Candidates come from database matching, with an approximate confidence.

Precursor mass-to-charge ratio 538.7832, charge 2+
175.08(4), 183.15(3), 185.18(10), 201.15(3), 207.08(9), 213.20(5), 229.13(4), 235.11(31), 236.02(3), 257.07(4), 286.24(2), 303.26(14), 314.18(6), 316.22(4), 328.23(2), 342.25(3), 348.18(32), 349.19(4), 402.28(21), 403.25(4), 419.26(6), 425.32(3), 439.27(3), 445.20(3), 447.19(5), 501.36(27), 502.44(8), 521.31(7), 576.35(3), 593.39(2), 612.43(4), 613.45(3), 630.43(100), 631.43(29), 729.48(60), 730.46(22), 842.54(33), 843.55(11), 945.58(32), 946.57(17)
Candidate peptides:
1. MCLVEVVGAR - very high, 99%
Mods: none | Molecular formula: C45H81N13O13S2 | Residues whose order the peaks leave open: G8-A9
Labelled peaks:
- 175.08: y1
- 207.08: a2
- 229.13: y2-NH3
- 235.11: b2
- 286.24: y3-NH3
- 303.26: y3
- 348.18: b3
- 402.28: y4
- 403.25: y4 iso1
- 419.26: a4
- 447.19: b4
- 501.36: y5
- 502.44: y5 iso1
- 576.35: b5
- 612.43: y6-H2O
- 630.43: y6
- 631.43: y6 iso1
- 729.48: y7
- 730.46: y7 iso1
- 842.54: y8
- 843.55: y8 iso1
- 945.58: y9
- 946.57: y9 iso1

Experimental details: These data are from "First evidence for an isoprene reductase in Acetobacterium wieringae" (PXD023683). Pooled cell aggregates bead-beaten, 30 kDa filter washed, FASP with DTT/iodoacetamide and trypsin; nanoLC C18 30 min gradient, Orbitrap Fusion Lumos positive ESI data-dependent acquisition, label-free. Conditions of this sample: organism: enrichment culture (Acetobacterium wieringae and Comamonas sp.); material: cells; medium: H2/bicarbonate minimal medium; treatment: isoprene; time: 10 days. Enzymatic digestion was performed using trypsin. MS instrument: Orbitrap Fusion Lumos | fragmentation: HCD. Expect fragment mass errors of up to 0.5 m/z.